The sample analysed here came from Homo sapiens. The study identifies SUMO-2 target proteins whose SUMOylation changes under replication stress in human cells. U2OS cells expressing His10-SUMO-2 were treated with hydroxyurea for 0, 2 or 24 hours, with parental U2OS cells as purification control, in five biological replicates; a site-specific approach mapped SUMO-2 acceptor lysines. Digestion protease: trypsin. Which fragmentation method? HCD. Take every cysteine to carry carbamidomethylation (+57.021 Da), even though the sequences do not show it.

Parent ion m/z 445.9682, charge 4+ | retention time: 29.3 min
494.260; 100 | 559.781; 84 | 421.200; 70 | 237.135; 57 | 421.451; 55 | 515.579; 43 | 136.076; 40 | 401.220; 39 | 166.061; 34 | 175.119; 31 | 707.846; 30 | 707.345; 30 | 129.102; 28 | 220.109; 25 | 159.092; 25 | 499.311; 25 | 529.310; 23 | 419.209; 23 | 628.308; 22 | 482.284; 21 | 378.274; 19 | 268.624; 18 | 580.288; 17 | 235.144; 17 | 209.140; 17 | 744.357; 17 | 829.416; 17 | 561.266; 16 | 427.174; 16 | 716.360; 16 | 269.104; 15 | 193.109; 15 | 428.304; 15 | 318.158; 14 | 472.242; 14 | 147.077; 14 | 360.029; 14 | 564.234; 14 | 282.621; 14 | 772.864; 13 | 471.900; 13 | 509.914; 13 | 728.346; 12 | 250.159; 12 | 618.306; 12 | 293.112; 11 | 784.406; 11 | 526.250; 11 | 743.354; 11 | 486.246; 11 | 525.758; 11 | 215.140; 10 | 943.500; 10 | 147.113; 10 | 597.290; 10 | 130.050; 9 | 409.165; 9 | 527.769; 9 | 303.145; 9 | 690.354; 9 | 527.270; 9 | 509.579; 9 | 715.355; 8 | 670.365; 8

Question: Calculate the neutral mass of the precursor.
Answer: The calculation (m/z − 1.00728) × 4 returns 1779.844 Da.

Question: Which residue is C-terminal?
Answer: Arginine [R].

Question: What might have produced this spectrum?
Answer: VHMGTHMWNSTPARR
ID confidence: confident

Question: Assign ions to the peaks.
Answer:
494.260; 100 [y8(2+)] | 559.781; 84 [y9(2+)] | 421.200; 70 [y14(4+)] | 237.135; 57 [b2] | 421.451; 55 [y14(4+) 13C] | 515.579; 43 [y13(3+)] | 136.076; 40 [?] | 401.220; 39 [y7(2+)] | 166.061; 34 [?] | 175.119; 31 [y1] | 707.846; 30 [y12(2+) 13C] | 707.345; 30 [y12(2+)] | 129.102; 28 [?] | 220.109; 25 [?] | 159.092; 25 [immonium W] | 499.311; 25 [y4] | 529.310; 23 [?] | 419.209; 23 [y10(3+)] | 628.308; 22 [y10(2+)] | 482.284; 21 [y4-NH3] | 378.274; 19 [?] | 268.624; 18 [?] | 580.288; 17 [?] | 235.144; 17 [?] | 209.140; 17 [a2] | 744.357; 17 [?] | 829.416; 17 [?] | 561.266; 16 [y14(3+)] | 427.174; 16 [int HMGT] | 716.360; 16 [?] | 269.104; 15 [?] | 193.109; 15 [?] | 428.304; 15 [?] | 318.158; 14 [?] | 472.242; 14 [?] | 147.077; 14 [?] | 360.029; 14 [?] | 564.234; 14 [?] | 282.621; 14 [?] | 772.864; 13 [y13(2+)] | 471.900; 13 [y12(3+)] | 509.914; 13 [?] | 728.346; 12 [?] | 250.159; 12 [y4(2+)] | 618.306; 12 [?] | 293.112; 11 [?] | 784.406; 11 [y7-NH3] | 526.250; 11 [b5] | 743.354; 11 [?] | 486.246; 11 [?] | 525.758; 11 [?] | 215.140; 10 [?] | 943.500; 10 [?] | 147.113; 10 [?] | 597.290; 10 [?] | 130.050; 9 [?] | 409.165; 9 [?] | 527.769; 9 [?] | 303.145; 9 [?] | 690.354; 9 [?] | 527.270; 9 [?] | 509.579; 9 [?] | 715.355; 8 [?] | 670.365; 8 [y6-NH3]